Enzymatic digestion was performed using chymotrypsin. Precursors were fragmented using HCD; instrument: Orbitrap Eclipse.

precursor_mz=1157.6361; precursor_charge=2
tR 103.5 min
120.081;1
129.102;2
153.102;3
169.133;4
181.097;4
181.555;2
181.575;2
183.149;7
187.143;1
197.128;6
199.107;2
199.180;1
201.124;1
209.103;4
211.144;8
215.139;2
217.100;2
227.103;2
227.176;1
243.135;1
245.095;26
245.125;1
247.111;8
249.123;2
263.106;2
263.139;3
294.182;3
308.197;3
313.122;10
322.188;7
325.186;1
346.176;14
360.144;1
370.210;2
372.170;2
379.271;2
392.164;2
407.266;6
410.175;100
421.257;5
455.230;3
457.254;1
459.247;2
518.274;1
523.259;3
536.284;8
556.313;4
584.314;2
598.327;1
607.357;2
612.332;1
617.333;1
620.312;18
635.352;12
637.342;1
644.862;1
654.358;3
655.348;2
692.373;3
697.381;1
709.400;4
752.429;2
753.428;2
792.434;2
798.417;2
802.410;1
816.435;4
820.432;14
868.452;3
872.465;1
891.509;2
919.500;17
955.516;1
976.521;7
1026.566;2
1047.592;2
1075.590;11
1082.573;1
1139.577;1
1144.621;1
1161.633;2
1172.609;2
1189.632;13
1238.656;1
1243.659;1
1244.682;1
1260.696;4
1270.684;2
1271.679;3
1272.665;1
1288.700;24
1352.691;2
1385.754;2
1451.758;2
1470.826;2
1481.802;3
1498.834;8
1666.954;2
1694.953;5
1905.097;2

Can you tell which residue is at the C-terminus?
F (phenylalanine).

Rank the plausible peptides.
* AHLVDVGQVGVNVPIPVPLPM(+15.99)F (prob. 99%)

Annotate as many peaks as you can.
immonium F 120.08
internal VP-CO 169.13
internal PI-CO 183.15
internal VP 197.13
b2 209.10
internal PI 211.14
internal PM(+15.99)-CO 217.10
internal PM(+15.99) 245.10
y2-CH4SO 249.12
internal PVP 294.18
internal PIP 308.20
y2 313.12
b3 322.19
y3-CH4SO 346.18
internal VGVN 370.21
y3-H2O 392.16
internal VPIP 407.27
y3 410.18
b4 421.26
internal PLPM(+15.99) 455.23
b5-H2O 518.27
y4 523.26
b5 536.28
y5-CH4SO 556.31
a6 607.36
y5 620.31
b6 635.35
b7 692.37
y7-CH4SO 752.43
a8 792.43
y7 816.44
b8 820.43
a9 891.51
b9 919.50
b10 976.52
y9 1026.57
a11 1047.59
b11 1075.59
a12 1161.63
b12-NH3 1172.61
b12 1189.63
b13-H2O 1270.68
b13-NH3 1271.68
b13 1288.70
b14 1385.75
b15-NH3 1481.80
b15 1498.83
b17 1694.95
b19 1905.10

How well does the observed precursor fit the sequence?
The calculated m/z comes out at 1157.6350, for an error of +0.9 ppm.

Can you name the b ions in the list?
b2, b3, b4, b5, b6, b7, b8, b9, b10, b11, b12, b13, b14, b15, b17 and b19.

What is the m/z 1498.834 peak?
The peak at m/z 1498.834 is the ion b15, which here means the first 15 residues (AHLVDVGQVGVNVPI), charge 1+.